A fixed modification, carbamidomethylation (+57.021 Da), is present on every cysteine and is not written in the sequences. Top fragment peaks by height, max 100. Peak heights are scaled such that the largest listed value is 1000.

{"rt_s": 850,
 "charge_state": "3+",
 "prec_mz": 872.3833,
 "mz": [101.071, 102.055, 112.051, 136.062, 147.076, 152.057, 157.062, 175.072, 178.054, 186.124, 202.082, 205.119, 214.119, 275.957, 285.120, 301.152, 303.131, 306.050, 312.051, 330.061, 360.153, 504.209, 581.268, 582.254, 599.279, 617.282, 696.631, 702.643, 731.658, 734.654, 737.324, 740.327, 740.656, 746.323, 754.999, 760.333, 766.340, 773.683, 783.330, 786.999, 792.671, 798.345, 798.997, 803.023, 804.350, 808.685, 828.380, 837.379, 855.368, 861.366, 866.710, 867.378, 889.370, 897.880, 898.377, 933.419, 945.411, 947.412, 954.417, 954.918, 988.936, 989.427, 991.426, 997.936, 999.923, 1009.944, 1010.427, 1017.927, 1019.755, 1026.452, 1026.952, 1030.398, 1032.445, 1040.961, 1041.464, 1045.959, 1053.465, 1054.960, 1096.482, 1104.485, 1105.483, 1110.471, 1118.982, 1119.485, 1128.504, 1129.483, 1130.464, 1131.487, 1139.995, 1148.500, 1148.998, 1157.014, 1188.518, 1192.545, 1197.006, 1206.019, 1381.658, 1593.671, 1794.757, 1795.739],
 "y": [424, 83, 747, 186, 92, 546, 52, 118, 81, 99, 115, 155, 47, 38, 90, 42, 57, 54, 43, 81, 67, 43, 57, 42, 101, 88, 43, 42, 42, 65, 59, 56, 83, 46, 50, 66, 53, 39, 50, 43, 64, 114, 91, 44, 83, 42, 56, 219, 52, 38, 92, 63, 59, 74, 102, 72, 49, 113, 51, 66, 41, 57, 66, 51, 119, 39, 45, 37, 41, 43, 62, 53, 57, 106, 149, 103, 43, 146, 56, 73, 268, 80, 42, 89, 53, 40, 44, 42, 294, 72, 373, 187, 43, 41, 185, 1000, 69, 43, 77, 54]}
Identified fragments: 205.12 = y2 +VS, 1128.50 = y21++, 1157.01 = y22++ +G, 175.07 = b2 +SS, 303.13 = b3 +Q, 360.15 = b4 +G, 504.21 = b6 +GS, 1040.96 = b20++, 1105.48 = b21++ +E, 1149.00 = b22++ +S, 1206.02 = b23++ +N, 301.15 = y3-H2O, 991.43 = y18-NH3++, 1148.50 = y22-NH3++, 157.06 = b2-H2O, 285.12 = b3-H2O, 599.28 = b7-H2O, 1032.45 = b20-NH3++, 1096.48 = b21-H2O++, 1140.00 = b22-H2O++, 1197.01 = b23-H2O++, 147.08 = a2, 866.71 = p-NH3+++, 186.12 = int. KG, 202.08 = int. SN, 214.12 = int. NV, 101.07 = Q immonium, 102.06 = E immonium, 1041.46 = b20++ 13C
Likeliest peptide: SSQGGSLPSEEKGHPQEESEESNVS
Estimated probability: 90%
Formula: C104H163N31O48
Bonds covered: 8 of 24

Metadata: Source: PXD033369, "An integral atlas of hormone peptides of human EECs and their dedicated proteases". Biological source: Homo sapiens. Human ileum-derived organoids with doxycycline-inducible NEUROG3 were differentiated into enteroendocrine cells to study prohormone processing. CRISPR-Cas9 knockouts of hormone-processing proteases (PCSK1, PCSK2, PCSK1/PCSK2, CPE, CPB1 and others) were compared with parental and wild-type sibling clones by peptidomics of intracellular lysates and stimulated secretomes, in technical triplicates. The sample: genotype: wild type. The peptides result from digestion with trypsin. Measured on Orbitrap Exploris 480.